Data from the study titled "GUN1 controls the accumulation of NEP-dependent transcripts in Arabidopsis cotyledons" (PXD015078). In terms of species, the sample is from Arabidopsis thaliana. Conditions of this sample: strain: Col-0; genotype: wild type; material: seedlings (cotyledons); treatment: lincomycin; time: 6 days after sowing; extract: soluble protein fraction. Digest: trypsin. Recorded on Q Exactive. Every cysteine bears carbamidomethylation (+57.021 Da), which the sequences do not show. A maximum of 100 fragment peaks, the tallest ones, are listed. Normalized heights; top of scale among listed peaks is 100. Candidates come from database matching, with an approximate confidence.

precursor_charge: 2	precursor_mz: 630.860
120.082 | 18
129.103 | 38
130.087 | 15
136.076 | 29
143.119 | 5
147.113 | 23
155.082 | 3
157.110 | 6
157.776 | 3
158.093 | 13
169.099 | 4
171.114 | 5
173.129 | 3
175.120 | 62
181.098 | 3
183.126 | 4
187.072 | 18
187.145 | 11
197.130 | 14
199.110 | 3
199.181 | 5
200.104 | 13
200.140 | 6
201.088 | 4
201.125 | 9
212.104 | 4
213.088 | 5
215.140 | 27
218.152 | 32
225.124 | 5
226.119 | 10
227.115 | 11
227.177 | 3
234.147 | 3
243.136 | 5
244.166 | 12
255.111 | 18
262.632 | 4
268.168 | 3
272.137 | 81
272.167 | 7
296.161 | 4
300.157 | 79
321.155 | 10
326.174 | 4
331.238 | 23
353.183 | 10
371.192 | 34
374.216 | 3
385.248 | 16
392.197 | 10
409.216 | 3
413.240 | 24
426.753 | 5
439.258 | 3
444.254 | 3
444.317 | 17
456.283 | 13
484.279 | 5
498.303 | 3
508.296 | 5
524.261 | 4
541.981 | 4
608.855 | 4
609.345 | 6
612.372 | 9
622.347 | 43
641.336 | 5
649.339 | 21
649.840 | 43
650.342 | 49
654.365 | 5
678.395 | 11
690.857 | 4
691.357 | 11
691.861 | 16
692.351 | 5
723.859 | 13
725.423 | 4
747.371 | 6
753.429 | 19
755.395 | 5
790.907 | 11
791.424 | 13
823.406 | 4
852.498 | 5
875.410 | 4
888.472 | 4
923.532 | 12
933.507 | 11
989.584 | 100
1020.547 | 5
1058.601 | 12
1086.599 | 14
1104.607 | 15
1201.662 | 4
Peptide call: RDPTLAVVAYR 0.99
Mods: none | Molecular formula: C56H93N17O16 | Explained intensity: 37% | Cleavages seen: 8 of 10 | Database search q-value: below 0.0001 | Observed mass: 1259.705 Da
What each peak is: y9 at 989.584, b2 at 272.137, y1 at 175.120, precursor-NH3++ at 622.347, Y immonium at 136.076, b7 at 753.429, b2-NH3 at 255.111, internal-TLAV at 385.248, y10 at 1104.607, b10 at 1086.599, y1-NH3 at 158.093, b9 at 923.532, a10 at 1058.601, y6 at 678.395, y3-NH3 at 392.197, y2-NH3 at 321.155, y1-H2O at 157.110, b6 at 654.365, b8++ at 426.753, b8 at 852.498